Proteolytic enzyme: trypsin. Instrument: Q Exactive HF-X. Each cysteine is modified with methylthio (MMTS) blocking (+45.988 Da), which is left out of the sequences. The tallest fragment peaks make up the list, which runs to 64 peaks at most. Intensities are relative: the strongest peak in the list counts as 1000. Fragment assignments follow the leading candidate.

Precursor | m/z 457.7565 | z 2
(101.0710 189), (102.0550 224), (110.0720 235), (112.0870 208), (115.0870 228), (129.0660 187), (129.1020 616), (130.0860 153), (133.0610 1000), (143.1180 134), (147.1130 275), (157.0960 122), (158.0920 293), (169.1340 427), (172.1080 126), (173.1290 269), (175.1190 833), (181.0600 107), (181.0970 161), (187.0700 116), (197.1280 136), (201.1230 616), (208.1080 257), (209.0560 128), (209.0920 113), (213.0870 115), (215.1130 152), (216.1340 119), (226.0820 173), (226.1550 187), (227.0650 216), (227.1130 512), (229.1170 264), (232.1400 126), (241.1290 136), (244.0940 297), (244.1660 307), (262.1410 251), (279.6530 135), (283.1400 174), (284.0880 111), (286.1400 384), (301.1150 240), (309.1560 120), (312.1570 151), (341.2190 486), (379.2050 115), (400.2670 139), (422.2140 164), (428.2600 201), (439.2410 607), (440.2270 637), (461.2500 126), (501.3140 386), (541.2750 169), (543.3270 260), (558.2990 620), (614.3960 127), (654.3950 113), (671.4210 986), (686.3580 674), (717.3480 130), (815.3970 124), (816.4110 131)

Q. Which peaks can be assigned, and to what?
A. 147.1130 y1 +K, 244.1660 y2 +P, 400.2670 y3 +R, 501.3140 y4 +T, 614.3960 y5 +L, 671.4210 y6 +G, 244.0940 b2 +DQ, 301.1150 b3 +G, 129.1020 y1-H2O, 130.0860 y1-NH3, 226.1550 y2-H2O, 654.3950 y6-NH3, 226.0820 b2-H2O, 227.0650 b2-NH3, 284.0880 b3-NH3, 428.2600 int. GLTR, 101.0710 imm(Q), 112.0870 imm(R-NH3)

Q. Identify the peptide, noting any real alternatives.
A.
1) DQGLTRPK | very high, 99%

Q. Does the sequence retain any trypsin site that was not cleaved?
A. Zero missed sites.